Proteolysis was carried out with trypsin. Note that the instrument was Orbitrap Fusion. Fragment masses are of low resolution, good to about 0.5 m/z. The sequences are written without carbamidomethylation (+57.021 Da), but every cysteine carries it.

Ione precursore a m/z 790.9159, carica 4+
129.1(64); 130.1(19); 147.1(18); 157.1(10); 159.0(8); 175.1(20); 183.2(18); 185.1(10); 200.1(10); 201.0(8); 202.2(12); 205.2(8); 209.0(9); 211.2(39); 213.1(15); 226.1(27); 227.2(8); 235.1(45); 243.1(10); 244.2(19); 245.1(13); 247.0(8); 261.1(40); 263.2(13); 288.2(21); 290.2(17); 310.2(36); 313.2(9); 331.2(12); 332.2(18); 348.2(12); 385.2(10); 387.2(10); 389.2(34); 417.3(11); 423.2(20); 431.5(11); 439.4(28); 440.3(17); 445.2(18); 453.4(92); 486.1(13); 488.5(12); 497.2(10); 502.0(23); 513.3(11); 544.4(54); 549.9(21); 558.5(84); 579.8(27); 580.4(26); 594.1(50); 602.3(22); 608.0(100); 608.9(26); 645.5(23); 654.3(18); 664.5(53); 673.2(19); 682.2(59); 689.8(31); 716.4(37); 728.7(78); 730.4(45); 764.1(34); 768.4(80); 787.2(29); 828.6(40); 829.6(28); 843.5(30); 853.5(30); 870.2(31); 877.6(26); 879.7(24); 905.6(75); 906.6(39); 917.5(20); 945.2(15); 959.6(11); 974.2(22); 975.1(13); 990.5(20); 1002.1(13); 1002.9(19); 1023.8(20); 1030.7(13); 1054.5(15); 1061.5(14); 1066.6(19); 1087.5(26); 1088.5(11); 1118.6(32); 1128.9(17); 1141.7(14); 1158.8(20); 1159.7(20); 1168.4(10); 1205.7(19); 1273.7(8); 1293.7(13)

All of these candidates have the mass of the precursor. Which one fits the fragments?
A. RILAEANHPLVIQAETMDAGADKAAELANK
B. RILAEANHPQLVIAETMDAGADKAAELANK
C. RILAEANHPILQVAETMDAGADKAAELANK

A

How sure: very strong, 99%
Identified fragments:
129.1 → a1 or y1-H2O
147.1 → y1
243.1 → y2-H2O
244.2 → y2-NH3
261.1 → y2
332.2 → y3
445.2 → y4
453.4 → b8^2
502.0 → b9^2
544.4 → y11^2
558.5 → b10^2
608.0 → b11^2
645.5 → y6
654.3 → b6
664.5 → b12^2
716.4 → y7
728.7 → b13^2
764.1 → b14^2
768.4 → b7
828.6 → b15^2
853.5 → y17^2
905.6 → b8
906.6 → b8 iso1
917.5 → y18^2
959.6 → y9
974.2 → y19^2
1002.1 → b18^2
1023.8 → y20^2
1030.7 → y10
1087.5 → y11
1088.5 → y11 iso1
1128.9 → y22^2
1273.7 → y13